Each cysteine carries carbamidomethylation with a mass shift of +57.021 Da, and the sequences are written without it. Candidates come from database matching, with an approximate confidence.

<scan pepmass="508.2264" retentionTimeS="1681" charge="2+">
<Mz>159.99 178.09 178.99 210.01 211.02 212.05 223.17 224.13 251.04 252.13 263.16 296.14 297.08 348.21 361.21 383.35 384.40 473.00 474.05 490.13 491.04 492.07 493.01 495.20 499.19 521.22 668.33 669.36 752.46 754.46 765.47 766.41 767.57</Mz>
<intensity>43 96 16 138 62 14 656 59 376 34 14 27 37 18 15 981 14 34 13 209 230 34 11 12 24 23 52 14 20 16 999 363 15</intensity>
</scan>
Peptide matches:
* SYPFCWR: good, 95%
Modified residues: only the fixed ones
Precursor mass error: +0.1 ppm
Explained intensity: 76%
Bonds covered: 4 of 6
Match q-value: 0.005
Termini: one end was not made by the enzyme
Marked peaks:
- 223.17: a2
- 251.04: b2
- 348.21: b3
- 361.21: y2
- 383.35: y5^2+
- 495.20: b4
- 499.19: precursor-H2O^2+
- 521.22: y3
- 668.33: y4
- 669.36: y4 isotope
- 765.47: y5
- 766.41: y5 isotope

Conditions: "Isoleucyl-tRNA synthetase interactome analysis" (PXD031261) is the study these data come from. Species sampled: Homo sapiens. Sample conditions: strain: HEK293T; material: cells; extract: anti-Flag affinity purification eluate, in-gel tryptic digest. The protein sample was treated with trypsin for digestion. Note that the data were acquired on Orbitrap Fusion Lumos with CID fragmentation. Low-resolution MS/MS; allow 0.5 m/z on fragment masses.